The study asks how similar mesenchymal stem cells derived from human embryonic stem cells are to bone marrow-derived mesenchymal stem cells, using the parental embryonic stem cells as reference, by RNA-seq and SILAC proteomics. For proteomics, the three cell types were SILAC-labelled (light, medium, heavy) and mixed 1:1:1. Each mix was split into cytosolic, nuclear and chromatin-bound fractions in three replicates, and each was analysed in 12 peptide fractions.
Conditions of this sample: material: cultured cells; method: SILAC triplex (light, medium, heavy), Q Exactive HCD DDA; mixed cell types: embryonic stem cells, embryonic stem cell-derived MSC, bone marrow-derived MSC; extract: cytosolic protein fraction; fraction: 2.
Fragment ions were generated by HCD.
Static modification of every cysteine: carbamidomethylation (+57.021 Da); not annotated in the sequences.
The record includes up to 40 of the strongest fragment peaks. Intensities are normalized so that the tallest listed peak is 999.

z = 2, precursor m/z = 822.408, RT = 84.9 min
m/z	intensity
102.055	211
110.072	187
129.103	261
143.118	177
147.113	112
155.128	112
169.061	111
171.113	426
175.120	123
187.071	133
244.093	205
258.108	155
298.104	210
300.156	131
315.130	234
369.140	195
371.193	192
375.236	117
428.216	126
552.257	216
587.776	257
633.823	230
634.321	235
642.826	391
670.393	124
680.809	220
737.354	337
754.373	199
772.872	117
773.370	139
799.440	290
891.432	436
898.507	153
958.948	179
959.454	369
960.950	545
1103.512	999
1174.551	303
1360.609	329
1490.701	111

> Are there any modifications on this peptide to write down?
No reportable modification.

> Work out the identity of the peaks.
mz,ion
102.055,immonium E
110.072,immonium H
143.118,a2
169.061,internal GE-H2O
171.113,b2
175.120,y1
187.071,internal GE
258.108,internal GEA
300.156,internal LGE
371.193,internal ALGE
375.236,y3
552.257,y9 2+
587.776,y10 2+
680.809,y12 2+
737.354,y13 2+
754.373,y6
772.872,y14 2+
773.370,y14 2+ M+1
891.432,y7
959.454,b10-H2O
1103.512,y9
1174.551,y10
1360.609,y12

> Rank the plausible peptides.
VALGEAPDHSYESLR
Reliability: high, 99%

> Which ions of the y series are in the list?
y1, y3, y6, y7, y9, y10, y12, y13 and y14.

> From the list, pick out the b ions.
b2.

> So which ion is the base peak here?
Assignment for m/z 1103.512: y9, i.e. the last 9 residues (PDHSYESLR), charge 1+.